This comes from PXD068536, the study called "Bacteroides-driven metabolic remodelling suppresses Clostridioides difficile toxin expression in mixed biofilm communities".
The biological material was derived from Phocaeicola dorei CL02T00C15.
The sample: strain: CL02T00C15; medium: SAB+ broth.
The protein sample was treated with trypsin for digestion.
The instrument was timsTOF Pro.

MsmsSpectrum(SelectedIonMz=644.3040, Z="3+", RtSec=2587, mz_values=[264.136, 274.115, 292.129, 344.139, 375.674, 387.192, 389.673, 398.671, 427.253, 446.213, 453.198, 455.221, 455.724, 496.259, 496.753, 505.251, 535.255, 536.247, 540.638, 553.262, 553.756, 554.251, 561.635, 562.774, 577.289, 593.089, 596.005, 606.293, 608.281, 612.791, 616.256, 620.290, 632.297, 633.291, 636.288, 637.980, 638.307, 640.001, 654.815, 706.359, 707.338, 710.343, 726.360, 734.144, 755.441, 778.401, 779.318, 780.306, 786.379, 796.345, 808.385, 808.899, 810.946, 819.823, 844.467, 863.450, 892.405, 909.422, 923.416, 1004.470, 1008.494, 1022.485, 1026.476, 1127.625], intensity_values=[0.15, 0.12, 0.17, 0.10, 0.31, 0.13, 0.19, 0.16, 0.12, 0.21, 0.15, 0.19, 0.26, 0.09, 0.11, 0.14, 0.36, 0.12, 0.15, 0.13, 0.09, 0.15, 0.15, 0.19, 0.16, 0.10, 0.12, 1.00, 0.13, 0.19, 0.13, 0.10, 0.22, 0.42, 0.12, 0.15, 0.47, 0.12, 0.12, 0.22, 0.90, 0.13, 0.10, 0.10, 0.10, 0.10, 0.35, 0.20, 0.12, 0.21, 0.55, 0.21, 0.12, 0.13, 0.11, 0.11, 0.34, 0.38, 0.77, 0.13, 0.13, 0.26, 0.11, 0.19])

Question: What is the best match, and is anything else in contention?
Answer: QYGHFYLVDTTAMDAAK 0.99

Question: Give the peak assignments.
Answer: a_2 at 264.136, b_2-18 at 274.115, b_2 at 292.129, y_4-17 at 387.192, b_6-18(2+) at 389.673, b_6(2+) at 398.671, b_7-18(2+) at 446.213, y_9-18(2+) at 453.198, b_7(2+) at 455.221, y_5 at 535.255, b_9-18(2+) at 553.262, b_9-17(2+) at 553.756, y_6 at 606.293, b_10(2+) at 612.791, b_5-17 at 616.256, p-18(3+) at 638.307, y_7 at 707.338, b_6-17 at 779.318, b_6 at 796.345, y_8 at 808.385, b_7-17 at 892.405, b_7 at 909.422, y_9 at 923.416, y_10-18 at 1004.470, b_8 at 1008.494, y_10 at 1022.485